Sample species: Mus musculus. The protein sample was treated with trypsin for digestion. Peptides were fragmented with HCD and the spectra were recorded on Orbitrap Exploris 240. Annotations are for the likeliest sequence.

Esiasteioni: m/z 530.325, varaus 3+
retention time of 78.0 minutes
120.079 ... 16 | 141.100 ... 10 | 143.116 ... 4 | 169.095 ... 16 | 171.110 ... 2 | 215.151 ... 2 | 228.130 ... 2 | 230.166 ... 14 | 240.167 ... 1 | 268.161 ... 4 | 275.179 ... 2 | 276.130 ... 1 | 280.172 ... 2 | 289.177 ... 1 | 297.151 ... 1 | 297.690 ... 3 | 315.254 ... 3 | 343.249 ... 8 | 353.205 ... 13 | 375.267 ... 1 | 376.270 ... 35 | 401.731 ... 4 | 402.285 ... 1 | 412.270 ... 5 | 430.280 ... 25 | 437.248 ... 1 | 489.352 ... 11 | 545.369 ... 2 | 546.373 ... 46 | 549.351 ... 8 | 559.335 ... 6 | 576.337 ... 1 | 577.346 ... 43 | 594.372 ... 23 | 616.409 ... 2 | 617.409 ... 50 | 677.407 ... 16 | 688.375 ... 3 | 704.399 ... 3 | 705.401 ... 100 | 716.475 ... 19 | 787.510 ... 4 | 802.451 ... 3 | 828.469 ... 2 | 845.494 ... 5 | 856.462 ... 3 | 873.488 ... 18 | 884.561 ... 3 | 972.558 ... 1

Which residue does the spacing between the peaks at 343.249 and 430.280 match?
Here the gap is 87.031, a match for serine (S) with its residue mass of 87.032.

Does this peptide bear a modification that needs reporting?
Yes. What should be reported: a TMT 6/10/11-plex tag on the N-terminus and a TMT 6/10/11-plex tag on K11.

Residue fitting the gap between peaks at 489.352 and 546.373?
Gap: 57.021 | Match: glycine (G) | Residue mass: 57.021

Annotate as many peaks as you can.
y(1)+ +K(tmt) 376.27
y(2)+ +I 489.35
y(3)+ +G 546.37
y(4)+ +A 617.41
y(5)+ +V 716.48
y(6)+ +A 787.51
y(7)+ +P 884.56
b(1)+ +(tmt)-I 343.25
b(2)+ +S 430.28
b(3)+ +F 577.35
b(4)+ +Q 705.40
b(5)+ +P 802.45
b(6)+ +A 873.49
b(7)+ +V 972.56
b(2)-H2O+ 412.27
b(3)-H2O+ 559.34
b(4)-NH3+ 688.38
b(6)-NH3+ 856.46
a(1)+ 315.25
a(2)+ 402.29
a(3)+ 549.35
a(4)+ 677.41
a(6)+ 845.49
int(PA-CO) 141.10
int(AV-CO) 143.12
int(PA) 169.10
int(AV) 171.11
int(VAG) 228.13
int(PAV) 268.16
int(FQ) 276.13
int(QPA) 297.15
immonium F 120.08
whole tag 230.17

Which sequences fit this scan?
1) (tmt)-ISFQPAVAGIK(tmt) (high)

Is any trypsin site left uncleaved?
No missed cleavages.

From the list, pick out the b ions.
b1, b2, b3, b4, b5, b6 and b7.

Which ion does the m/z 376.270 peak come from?
The identity of the m/z 376.270 peak is y(1)+: the last residue (K), charge 1+.

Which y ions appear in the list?
y1, y2, y3, y4, y5, y6 and y7.